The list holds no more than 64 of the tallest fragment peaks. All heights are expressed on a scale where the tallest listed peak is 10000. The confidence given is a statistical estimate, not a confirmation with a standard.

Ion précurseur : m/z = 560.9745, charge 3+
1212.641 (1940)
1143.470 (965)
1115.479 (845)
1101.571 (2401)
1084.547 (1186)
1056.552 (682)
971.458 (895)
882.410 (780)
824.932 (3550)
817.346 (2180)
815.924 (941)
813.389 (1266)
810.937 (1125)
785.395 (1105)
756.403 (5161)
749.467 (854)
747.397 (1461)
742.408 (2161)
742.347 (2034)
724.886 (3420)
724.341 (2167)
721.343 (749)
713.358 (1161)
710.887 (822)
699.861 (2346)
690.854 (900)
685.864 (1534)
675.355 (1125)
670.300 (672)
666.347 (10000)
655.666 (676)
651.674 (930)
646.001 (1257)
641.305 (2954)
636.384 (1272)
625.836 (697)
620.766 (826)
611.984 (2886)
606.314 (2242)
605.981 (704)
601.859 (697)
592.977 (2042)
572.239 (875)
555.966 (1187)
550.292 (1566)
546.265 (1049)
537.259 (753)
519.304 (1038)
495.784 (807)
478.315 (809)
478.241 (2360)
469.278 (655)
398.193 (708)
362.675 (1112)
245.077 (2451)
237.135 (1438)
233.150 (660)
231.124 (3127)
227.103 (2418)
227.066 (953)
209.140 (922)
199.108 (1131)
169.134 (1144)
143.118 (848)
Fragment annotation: 233.150 is y2, 469.278 is y4, 478.241 is b4, 641.305 is b5, 742.347 is b6, 813.389 is b7, 971.458 is b9, 1084.547 is b10, 1212.641 is b11, 675.355 is b12²⁺, 724.886 is b13²⁺, 724.341 is b6-H2O, 362.675 is b6-H2O²⁺, 398.193 is b7-H2O²⁺, 882.410 is b8-H2O, 666.347 is b12-H2O²⁺, 785.395 is a7, 1056.552 is a10, 478.315 is internal IKHV
Top hit: RGYTYTASAIKHVIT, probability 0.99
Modified residues: none
Molecular formula: C76H121N21O22
Calculated monoisotopic mass: 1679.8995 Da
Error: +1.3 ppm
Intensity explained: 35%
Cleavages seen: 9 of 14
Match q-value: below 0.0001
Protein's organism: Mus musculus
Measured neutral mass: 1679.902 Da
Residues the ladder does not order: R1-T4, S8-A9, I14-T15

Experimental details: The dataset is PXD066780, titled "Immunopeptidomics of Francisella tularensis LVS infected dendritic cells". The study identifies MHC class II peptides from Francisella tularensis presented by mouse bone marrow-derived dendritic cells infected with the LVS strain or its dsbA deletion mutant, with lipopolysaccharide-stimulated uninfected cells as controls. It also compares the proteomes of in vitro cultured LVS and LVS dsbA mutant bacteria by label-free quantitation. The peptides were analyzed without enzymatic digestion. MS used: Q Exactive.